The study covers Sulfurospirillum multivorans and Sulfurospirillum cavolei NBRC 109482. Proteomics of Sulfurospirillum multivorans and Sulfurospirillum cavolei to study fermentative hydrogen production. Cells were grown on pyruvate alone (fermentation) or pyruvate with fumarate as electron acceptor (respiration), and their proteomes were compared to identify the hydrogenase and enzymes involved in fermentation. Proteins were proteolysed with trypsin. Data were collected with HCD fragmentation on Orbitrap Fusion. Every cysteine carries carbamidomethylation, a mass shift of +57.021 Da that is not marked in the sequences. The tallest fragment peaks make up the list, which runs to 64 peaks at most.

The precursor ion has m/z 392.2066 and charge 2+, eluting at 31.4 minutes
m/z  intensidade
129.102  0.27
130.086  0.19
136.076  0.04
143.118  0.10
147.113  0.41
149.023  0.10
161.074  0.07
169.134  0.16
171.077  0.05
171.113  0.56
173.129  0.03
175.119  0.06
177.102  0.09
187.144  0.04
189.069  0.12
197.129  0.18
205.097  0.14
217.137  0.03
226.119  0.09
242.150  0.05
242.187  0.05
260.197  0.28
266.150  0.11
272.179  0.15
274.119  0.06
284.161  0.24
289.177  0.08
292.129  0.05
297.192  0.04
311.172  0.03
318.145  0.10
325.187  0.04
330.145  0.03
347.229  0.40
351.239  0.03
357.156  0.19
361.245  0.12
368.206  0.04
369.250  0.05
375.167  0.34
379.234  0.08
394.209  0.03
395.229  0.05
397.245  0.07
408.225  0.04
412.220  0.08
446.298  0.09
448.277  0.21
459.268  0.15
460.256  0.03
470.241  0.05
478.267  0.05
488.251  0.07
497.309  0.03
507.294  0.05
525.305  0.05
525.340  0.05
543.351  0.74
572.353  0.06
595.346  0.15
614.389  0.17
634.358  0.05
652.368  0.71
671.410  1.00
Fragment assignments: {"y1": 147.11, "y2": 260.20, "y3": 361.25, "y4": 448.28, "y5": 595.35, "y6": 652.37, "b2": 189.07, "y1-H2O": 129.10, "y1-NH3": 130.09, "y2-H2O": 242.19, "y6-H2O": 634.36, "a2": 161.07, "int(GFS-H2O)": 274.12, "int(GFS)": 292.13}
Putative IDs:
  MGFSTIK 99%
Modified residues: none
Precursor mass error: -1.3 ppm
Explained intensity: 29%
Backbone bonds with an ion: 6 of 6
Taxon: Sulfurospirillum multivorans
Residues whose order the peaks leave open: none
Probably co-isolated: IGAPVSLK (2+, m/z 392.75): b2 171.11, b3 242.15, y3 347.23, y4 446.30, b6 525.31, y5 543.35, y6 614.39, y7 671.41